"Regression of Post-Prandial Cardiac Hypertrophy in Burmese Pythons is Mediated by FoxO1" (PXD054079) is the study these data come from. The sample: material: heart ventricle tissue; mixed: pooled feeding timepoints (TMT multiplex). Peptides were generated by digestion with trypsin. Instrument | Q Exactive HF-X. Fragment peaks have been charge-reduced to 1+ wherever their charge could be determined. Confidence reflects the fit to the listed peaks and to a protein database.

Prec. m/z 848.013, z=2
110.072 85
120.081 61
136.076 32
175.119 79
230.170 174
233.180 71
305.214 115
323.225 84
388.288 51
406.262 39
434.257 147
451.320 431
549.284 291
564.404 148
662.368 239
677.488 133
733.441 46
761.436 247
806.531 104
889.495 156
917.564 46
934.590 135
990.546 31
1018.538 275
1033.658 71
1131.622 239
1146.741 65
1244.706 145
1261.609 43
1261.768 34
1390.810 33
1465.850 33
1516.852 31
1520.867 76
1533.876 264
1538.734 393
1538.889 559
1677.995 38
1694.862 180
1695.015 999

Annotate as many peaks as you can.
- 451.320: y1
- 564.404: y2
- 677.488: y3
- 806.531: y4
- 934.590: y5
- 1033.658: y6
- 1146.741: y7
- 1261.768: y8
- 434.257: b1
- 549.284: b2
- 662.368: b3
- 761.436: b4
- 889.495: b5
- 1018.538: b6
- 1131.622: b7
- 1244.706: b8
- 917.564: y5-NH3
- 406.262: a1
- 733.441: a4
- 990.546: a6
- 1695.015: precursor
- 305.214: tag ion

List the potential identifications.
[TMTpro]-EDLVQELIK[TMTpro] [firm, 99%]

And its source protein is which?
Transport and Golgi organization protein 2 homolog (TANGO2, A0A9F2NC98), residues 187 to 195.

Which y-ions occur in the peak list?
y1, y2, y3, y4, y5, y6, y7 and y8.

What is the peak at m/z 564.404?
m/z 564.404 represents y2, namely the last 2 residues (IK), charge 1+.